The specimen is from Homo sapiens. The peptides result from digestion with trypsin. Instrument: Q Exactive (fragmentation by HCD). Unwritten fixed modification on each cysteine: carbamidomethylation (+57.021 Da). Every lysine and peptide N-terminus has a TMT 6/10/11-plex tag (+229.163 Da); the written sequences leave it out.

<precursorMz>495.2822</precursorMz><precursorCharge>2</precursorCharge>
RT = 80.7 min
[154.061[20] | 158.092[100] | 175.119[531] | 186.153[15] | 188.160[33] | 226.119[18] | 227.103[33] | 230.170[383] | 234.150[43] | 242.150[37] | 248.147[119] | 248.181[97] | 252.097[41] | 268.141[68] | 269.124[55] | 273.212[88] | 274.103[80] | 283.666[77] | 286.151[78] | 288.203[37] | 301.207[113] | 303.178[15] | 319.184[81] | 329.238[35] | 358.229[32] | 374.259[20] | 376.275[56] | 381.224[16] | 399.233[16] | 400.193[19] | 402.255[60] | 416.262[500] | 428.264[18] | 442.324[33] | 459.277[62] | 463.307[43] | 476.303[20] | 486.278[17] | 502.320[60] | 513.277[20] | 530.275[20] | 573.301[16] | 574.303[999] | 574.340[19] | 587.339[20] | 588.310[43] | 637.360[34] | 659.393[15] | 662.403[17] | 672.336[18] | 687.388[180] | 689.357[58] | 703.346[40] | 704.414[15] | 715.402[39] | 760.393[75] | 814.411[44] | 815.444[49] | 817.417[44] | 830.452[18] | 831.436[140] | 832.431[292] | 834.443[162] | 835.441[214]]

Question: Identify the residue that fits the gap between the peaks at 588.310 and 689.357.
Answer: The step is 101.047; threonine (T) has residue mass 101.048 and matches it.

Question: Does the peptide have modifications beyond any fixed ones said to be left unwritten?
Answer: No, none.

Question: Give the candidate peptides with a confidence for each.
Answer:
- ATGDLQR, near certain, 99%

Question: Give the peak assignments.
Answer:
b4 574.303
y1 175.119
y3 416.262
tag ion 230.170
b5 687.388
b1 301.207
y1-NH3 158.092
a1 273.212
internal-TGD 274.103
y2-NH3 286.151
b3 459.277
b2 402.255
y6 689.357
b6 815.444
y5 588.310
internal-LQ 242.150
y4-H2O 513.277
a2 374.259
y6-NH3 672.336
prec-H2O^2 486.278
y3-NH3 399.233
a5 659.393
y2 303.178

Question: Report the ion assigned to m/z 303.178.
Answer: m/z 303.178 is labelled y2, which refers to the last 2 residues (QR), charge 1+.